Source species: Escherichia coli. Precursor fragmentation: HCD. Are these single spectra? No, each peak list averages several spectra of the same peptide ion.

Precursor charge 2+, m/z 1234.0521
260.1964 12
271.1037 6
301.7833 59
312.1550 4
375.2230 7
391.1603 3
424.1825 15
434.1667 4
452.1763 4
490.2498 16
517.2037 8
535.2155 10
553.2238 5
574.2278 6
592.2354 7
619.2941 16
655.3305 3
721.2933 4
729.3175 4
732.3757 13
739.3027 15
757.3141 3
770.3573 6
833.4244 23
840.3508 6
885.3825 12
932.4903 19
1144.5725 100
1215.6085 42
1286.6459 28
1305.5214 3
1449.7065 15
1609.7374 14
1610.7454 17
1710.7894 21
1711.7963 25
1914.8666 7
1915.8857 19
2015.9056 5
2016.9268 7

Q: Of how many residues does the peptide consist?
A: 23 residues.

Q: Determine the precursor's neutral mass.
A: 2466.090 Da, where the mass equals 2 times (m/z − 1.00728).

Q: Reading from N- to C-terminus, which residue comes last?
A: Lysine (K)

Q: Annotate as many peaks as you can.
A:
ion	m/z
y2 +LK	260.1964
y3 +D	375.2230
y4 +D	490.2498
y5 +E	619.2941
y6 +L	732.3757
y7 +T	833.4244
y8 +V	932.4903
y10 +PD	1144.5725
y11 +A	1215.6085
y12 +A	1286.6459
y13 +Y	1449.7065
y14 +C(cam)	1609.7374
y15 +T	1710.7894
y17 +GF	1914.8666
y18 +T	2015.9056
b5	452.1763
b6 +T	553.2238
b8 +GF	757.3141
b4-H2O	271.1037
b5-H2O	434.1667
b6-H2O	535.2155
b7-H2O	592.2354
b8-H2O	739.3027
b9-H2O	840.3508
b13-H2O	1305.5214
a5	424.1825
a8	729.3175
int. PDV	312.1550
int. PDVTLE	655.3305
y14 iso1	1610.7454
y15 iso1	1711.7963
y18 iso1	2016.9268

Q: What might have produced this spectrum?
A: SGSGYTGFTC(cam)YAAPDVTLEDDLK
Confidence: firm
Alternative assignments: none in contention

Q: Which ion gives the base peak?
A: You are looking at y10 at m/z 1144.5725, which corresponds to the last 10 residues (PDVTLEDDLK), charge 1+.

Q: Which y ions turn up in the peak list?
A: y2, y3, y4, y5, y6, y7, y8, y10, y11, y12, y13, y14, y15, y17 and y18.

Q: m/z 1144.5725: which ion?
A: m/z 1144.5725 = y10; the last 10 residues (PDVTLEDDLK), charge 1+.

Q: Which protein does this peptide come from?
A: Multifunctional CCA protein (cca, P06961), residues 67 to 89.